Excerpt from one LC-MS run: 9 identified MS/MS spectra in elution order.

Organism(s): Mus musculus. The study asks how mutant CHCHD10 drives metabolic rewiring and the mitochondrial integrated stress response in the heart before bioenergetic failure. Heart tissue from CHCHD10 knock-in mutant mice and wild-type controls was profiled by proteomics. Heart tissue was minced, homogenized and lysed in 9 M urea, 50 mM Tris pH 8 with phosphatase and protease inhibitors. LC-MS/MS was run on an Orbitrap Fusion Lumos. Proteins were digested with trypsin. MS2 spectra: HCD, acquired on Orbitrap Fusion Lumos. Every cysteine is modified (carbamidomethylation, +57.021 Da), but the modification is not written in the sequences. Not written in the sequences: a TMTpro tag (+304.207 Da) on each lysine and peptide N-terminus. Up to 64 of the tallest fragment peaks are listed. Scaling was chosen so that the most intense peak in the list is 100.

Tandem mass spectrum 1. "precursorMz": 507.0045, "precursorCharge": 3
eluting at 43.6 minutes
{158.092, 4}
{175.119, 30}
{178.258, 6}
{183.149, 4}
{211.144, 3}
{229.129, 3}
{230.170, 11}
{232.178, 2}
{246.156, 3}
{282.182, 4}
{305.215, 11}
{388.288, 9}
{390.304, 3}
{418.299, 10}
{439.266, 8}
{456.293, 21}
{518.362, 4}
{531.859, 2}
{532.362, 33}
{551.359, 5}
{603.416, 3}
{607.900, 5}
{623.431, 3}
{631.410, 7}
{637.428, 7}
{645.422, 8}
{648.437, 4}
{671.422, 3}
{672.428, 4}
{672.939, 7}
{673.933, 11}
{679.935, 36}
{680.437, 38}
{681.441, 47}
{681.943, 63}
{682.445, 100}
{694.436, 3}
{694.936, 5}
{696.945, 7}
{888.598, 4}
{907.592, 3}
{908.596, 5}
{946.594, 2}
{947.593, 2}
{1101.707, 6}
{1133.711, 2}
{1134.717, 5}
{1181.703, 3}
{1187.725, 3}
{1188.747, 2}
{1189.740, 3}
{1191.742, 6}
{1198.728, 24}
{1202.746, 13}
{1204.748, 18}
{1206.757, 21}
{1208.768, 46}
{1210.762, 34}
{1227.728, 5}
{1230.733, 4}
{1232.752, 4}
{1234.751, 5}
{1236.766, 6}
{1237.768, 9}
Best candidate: LNVKPLAR (prob. 99%)
Molecular formula: C57[13C]14H125N15[15N]4O16
Mass error: +0.9 ppm
Explained intensity: 20%
Protein: Acetyl-CoA acetyltransferase, mitochondrial (Acat1, Q8QZT1)
Interpreted peaks:
ion	m/z
y1-17	158.092
y1	175.119
y2-17	229.129
y2	246.156
cleaved tag	305.215
a1	390.304
b1	418.299
y4-17	439.266
y4	456.293
b4^2	532.362
y7^2	551.359
a3	603.416
b3	631.410
b6^2	637.428
y5	888.598
y7	1101.707

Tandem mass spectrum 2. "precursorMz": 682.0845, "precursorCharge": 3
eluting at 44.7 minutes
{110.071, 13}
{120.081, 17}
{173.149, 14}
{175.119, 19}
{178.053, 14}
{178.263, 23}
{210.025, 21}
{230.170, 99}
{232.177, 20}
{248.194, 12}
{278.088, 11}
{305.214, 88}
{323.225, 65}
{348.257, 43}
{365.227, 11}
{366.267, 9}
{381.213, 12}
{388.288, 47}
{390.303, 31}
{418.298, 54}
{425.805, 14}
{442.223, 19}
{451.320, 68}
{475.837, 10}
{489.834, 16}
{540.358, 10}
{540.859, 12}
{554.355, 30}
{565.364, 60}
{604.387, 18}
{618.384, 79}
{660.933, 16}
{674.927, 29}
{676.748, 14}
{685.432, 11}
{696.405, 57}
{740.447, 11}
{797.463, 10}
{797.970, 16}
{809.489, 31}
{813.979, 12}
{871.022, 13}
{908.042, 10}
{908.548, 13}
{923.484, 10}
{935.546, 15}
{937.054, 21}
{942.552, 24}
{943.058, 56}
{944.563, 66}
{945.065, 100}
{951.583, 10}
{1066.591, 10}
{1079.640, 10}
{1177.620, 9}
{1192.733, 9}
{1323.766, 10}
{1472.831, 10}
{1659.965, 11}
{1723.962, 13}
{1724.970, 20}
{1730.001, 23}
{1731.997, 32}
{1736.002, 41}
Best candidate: IKQEQLMNK (prob. 99%)
Molecular formula: C72[13C]21H161N17[15N]6O24S
Mass error: -0.8 ppm
Explained intensity: 37%
Protein: Small ribosomal subunit protein uS15m (Mrps15, Q9DC71)
Interpreted peaks:
ion	m/z
cleaved tag	305.214
a1	390.303
b1	418.298
b2^2	425.805
y1	451.320
b3^2	489.834
b4^2	554.355
y2	565.364
b5^2	618.384
b6^2	674.927
y3	696.405
b7^2	740.447
b8^2	797.463
b8^2 13C	797.970
y4	809.489
y8^2	813.979
y6	1066.591
y7-17	1177.620

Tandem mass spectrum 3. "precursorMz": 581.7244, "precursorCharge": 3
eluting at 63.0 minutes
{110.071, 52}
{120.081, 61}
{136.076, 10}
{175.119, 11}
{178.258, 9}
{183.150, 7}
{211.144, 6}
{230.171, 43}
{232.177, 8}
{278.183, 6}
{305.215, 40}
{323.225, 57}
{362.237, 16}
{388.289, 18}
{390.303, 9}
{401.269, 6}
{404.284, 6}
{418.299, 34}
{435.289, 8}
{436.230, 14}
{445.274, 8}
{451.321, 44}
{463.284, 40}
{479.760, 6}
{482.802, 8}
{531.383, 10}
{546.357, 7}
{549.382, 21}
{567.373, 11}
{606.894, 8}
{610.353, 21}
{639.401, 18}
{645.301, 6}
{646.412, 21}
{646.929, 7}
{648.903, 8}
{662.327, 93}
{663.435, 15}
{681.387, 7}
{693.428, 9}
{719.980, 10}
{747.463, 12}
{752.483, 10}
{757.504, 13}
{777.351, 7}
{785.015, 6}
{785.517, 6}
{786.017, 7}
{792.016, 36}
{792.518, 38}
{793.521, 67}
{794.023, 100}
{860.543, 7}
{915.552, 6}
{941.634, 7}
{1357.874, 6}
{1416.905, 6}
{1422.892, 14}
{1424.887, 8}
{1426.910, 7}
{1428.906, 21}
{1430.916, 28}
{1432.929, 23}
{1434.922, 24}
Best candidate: LLDTLKK (prob. 90%)
Molecular formula: C62[13C]21H146N12[15N]6O20
Mass error: +1.5 ppm
Explained intensity: 18%
Protein: Syntaxin-binding protein 1 (Stxbp1, O08599)
Interpreted peaks:
ion	m/z
cleaved tag	305.215
a1	390.303
b1	418.299
y1	451.321
b2	531.383
y4^2	549.382
y5^2	606.894
b3	646.412
b6^2	646.929
y6^2	663.435
b4	747.463
b5	860.543

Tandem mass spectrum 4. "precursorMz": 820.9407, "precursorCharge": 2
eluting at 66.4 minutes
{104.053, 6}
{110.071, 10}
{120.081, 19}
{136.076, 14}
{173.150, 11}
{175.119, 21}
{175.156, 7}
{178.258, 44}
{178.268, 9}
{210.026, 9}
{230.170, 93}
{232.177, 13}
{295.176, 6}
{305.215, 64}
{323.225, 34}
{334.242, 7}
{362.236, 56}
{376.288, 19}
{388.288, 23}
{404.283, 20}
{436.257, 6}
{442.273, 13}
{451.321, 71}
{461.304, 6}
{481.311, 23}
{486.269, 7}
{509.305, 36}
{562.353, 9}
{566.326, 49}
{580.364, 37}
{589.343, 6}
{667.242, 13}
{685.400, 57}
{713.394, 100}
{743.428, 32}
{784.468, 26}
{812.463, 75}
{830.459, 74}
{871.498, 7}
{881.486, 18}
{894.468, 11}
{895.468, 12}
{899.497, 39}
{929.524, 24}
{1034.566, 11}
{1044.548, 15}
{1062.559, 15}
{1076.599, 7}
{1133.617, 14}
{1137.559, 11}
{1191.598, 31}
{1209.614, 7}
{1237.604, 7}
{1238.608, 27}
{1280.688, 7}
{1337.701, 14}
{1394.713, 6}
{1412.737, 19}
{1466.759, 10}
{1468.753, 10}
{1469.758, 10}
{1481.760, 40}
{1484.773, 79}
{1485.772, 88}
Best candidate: VTGSMNMLNLTR (prob. 90%)
Molecular formula: C62[13C]7H122N18[15N]2O21S2
Mass error: -2.6 ppm
Explained intensity: 11%
Protein: Small ribosomal subunit protein uS5m (Mrps5, Q99N87)
Interpreted peaks:
ion	m/z
M immonium	104.053
y1	175.119
cleaved tag	305.215
a1	376.288
b1	404.283
y4-17	486.269
b3	562.353
b6	894.468
b6 13C	895.468
y11	1237.604
b11	1466.759
Likely interfering peptide: GFGFVSYEK/2 at m/z 821.46, with y1 451.321, b2 509.305, b3 566.326, y2 580.364, b4 713.394, y3 743.428, b5 812.463, y4 830.459, b6 899.497, y5 929.524, b7 1062.559, y6 1076.599, y7 1133.617, b8 1191.598, y8 1280.688

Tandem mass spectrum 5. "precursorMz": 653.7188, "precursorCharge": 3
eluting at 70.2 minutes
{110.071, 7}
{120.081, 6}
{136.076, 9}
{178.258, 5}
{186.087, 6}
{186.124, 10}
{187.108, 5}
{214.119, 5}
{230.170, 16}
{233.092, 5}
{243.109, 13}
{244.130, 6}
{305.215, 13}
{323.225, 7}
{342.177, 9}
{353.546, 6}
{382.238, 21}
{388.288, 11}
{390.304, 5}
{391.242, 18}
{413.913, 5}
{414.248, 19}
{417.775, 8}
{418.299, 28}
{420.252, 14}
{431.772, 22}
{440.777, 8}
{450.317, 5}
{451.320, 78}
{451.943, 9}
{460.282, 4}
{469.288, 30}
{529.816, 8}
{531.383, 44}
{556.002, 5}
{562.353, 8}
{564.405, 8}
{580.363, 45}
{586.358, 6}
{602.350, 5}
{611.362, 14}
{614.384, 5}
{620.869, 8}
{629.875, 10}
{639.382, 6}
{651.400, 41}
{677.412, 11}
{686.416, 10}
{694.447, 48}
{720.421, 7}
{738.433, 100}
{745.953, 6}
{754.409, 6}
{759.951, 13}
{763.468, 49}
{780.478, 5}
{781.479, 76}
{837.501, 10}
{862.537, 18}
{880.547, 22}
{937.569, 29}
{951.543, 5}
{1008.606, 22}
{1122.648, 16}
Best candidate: LLYSVGANVSAEK (prob. 99%)
Molecular formula: C76[13C]14H149N17[15N]4O26
Mass error: +0.6 ppm
Explained intensity: 68%
Protein: von Willebrand factor A domain-containing protein 8 (Vwa8, Q8CC88)
Interpreted peaks:
ion	m/z
Y immonium	136.076
internal-AN	186.087
internal-NV-28	186.124
internal-SV	187.108
internal-NV	214.119
internal-GAN	243.109
internal-SVG	244.130
cleaved tag	305.215
internal-VGAN	342.177
a1	390.304
b1	418.299
y1	451.320
b2	531.383
y2-18	562.353
y2	580.363
y3	651.400
b3	694.447
y4-18	720.421
y4	738.433
b4-18	763.468
b4	781.479
y5	837.501
b5-18	862.537
b5	880.547
b6	937.569
y6	951.543
b7	1008.606
b8	1122.648

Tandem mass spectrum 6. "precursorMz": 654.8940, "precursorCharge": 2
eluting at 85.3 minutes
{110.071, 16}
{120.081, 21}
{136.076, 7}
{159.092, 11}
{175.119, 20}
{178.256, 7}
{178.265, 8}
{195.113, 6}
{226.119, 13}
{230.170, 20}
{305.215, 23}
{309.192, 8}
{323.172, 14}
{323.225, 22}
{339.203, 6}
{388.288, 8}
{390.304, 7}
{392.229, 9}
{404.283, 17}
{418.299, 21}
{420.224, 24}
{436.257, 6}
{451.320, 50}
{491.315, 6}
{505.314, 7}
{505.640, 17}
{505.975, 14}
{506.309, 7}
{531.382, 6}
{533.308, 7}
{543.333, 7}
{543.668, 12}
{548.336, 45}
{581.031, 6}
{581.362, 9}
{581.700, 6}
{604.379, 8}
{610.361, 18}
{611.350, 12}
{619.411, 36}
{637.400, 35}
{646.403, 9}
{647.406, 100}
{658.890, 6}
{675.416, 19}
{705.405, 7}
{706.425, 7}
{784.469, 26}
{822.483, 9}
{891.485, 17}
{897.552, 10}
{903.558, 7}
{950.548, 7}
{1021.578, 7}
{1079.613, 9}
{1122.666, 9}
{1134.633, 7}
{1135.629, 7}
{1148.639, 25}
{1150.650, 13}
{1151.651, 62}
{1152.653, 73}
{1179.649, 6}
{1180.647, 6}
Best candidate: LWAFQALR (prob. 90%)
Molecular formula: C57[13C]7H98N14[15N]2O13
Mass error: +4.6 ppm
Explained intensity: 17%
Protein: GDH/6PGL endoplasmic bifunctional protein (H6pd, Q8CFX1)
Interpreted peaks:
ion	m/z
F immonium	120.081
W immonium	159.092
y1	175.119
cleaved tag	305.215
a1	390.304
b1	418.299
b2	604.379
b3	675.416
y6	705.405
b4	822.483
y7	891.485
b5	950.548
b6	1021.578
Likely interfering peptide: VSGVPPPQIFWK/3 at m/z 655.06, with y1 451.320, b2 491.315, b3 548.336, y2 637.400, b4 647.406, y3 784.469, y4 897.552, y6 1122.666

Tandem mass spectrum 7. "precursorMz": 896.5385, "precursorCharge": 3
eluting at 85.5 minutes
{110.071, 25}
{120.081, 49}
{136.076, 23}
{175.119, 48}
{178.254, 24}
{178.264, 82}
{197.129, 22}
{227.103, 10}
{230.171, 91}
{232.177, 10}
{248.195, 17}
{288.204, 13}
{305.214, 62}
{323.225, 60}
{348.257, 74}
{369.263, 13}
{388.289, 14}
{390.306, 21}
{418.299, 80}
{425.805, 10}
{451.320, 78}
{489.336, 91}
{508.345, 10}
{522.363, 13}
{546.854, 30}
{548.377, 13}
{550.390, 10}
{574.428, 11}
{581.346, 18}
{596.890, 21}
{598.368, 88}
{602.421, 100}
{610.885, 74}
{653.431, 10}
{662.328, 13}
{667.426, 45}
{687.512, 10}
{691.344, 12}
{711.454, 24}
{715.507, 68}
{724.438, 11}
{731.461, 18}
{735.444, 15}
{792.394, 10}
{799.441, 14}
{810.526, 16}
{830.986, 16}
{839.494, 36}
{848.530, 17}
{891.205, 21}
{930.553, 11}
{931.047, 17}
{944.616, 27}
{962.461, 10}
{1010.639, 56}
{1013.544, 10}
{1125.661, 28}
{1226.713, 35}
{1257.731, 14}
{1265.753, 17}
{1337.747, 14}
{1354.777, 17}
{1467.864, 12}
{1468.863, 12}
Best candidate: KLQNQLQTDLSVIPVINR (prob. 99%)
Molecular formula: C107[13C]14H209N29[15N]4O34
Mass error: -2.0 ppm
Explained intensity: 36%
Protein: Aminopeptidase N (Anpep, P97449)
Interpreted peaks:
ion	m/z
y1	175.119
cleaved tag	305.214
b1^2	369.263
b2^2	425.805
b4^2	546.854
y5-17	581.346
y5	598.368
b5^2	610.885
b6^2	667.426
y6	711.454
b7^2	731.461
y7	810.526
b9-17^2	830.986
b9^2	839.494
b11-18^2	930.553
b11-17^2	931.047
y9	1010.639
y10	1125.661
y11	1226.713
y12-17	1337.747
y12	1354.777
y13	1467.864
y13 13C	1468.863

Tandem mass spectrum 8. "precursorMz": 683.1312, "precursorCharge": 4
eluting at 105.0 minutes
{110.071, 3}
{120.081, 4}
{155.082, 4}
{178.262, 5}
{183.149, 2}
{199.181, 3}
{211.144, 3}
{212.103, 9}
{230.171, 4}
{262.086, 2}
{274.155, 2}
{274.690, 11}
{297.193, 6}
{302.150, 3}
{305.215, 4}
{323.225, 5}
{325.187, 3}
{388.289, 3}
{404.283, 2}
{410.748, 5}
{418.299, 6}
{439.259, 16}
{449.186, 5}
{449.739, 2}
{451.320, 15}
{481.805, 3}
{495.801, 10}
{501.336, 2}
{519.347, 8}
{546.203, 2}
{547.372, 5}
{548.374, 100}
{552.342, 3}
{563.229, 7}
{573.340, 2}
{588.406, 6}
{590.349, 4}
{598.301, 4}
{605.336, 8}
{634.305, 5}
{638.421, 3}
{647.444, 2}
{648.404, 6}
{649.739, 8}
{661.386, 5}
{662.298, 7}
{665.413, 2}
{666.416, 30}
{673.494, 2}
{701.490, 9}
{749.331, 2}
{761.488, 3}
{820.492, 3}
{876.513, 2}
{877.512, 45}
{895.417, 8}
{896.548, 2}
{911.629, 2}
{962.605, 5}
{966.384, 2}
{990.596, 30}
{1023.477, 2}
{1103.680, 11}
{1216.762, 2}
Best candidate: LTFPGGLLIGCSPGFM[+15.9949]NVPK (prob. 99%)
Molecular formula: C113[13C]14H203N25[15N]4O32S2
Mass error: +0.6 ppm
Explained intensity: 70%
Protein: Electron transfer flavoprotein-ubiquinone oxidoreductase, mitochondrial (Etfdh, Q921G7)
Interpreted peaks:
ion	m/z
F immonium	120.081
internal-PG	155.082
internal-PGG	212.103
internal-M[+15.9949]N	262.086
y2^2	274.690
internal-FPG	302.150
cleaved tag	305.215
internal-PGGL	325.187
b1	418.299
internal-PGFM[+15.9949]	449.186
y1	451.320
b2-18	501.336
b2	519.347
y2	548.374
internal-PGFM[+15.9949]N	563.229
y8-64^2	573.340
y8^2	605.336
a3	638.421
y3	647.444
b3-18	648.404
internal-PGFM[+15.9949]NV	662.298
b3	666.416
y4	761.488
b5	820.492
b6	877.512
a7	962.605
b7	990.596
b8	1103.680
b9	1216.762

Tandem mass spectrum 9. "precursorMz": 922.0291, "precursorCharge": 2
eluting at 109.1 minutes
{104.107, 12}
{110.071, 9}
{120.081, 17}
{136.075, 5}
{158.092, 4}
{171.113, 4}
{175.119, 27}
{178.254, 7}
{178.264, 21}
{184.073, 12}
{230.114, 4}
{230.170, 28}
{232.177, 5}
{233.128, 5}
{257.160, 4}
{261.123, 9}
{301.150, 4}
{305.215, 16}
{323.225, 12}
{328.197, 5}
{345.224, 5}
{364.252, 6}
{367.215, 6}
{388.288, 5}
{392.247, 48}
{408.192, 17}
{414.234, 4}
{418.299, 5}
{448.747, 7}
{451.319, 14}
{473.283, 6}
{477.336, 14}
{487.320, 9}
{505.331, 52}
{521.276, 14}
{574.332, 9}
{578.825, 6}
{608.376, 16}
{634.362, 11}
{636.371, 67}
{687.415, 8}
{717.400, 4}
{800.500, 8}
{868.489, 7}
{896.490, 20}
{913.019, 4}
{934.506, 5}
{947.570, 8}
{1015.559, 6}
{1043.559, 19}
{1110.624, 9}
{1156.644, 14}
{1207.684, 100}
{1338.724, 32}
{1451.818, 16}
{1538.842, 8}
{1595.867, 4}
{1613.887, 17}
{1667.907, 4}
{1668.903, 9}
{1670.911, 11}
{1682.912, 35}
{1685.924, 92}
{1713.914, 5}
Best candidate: SLMPYFLLTQAVR (prob. 99%)
Molecular formula: C80[13C]7H140N18[15N]2O21S
Mass error: +2.1 ppm
Explained intensity: 65%
Protein: 26S proteasome non-ATPase regulatory subunit 3 (Psmd3, P14685)
Interpreted peaks:
ion	m/z
F immonium	120.081
Y immonium	136.075
y1-17	158.092
internal-AV	171.113
y1	175.119
internal-TQ	230.114
internal-PY-28	233.128
y2-17	257.160
internal-PY	261.123
internal-TQA	301.150
cleaved tag	305.215
y3-17	328.197
y3	345.224
a1	364.252
b1	392.247
internal-PYF	408.192
internal-LTQA	414.234
y4	473.283
a2	477.336
b2-18	487.320
b2	505.331
internal-PYFL	521.276
y5	574.332
a3	608.376
internal-PYFLL	634.362
b3	636.371
y6	687.415
y12-18^2	717.400
y7	800.500
a5	868.489
b5	896.490
precursor-18^2	913.019
y8	947.570
a6	1015.559
b6	1043.559
y9	1110.624
b7	1156.644
y10	1207.684
y11	1338.724
y12	1451.818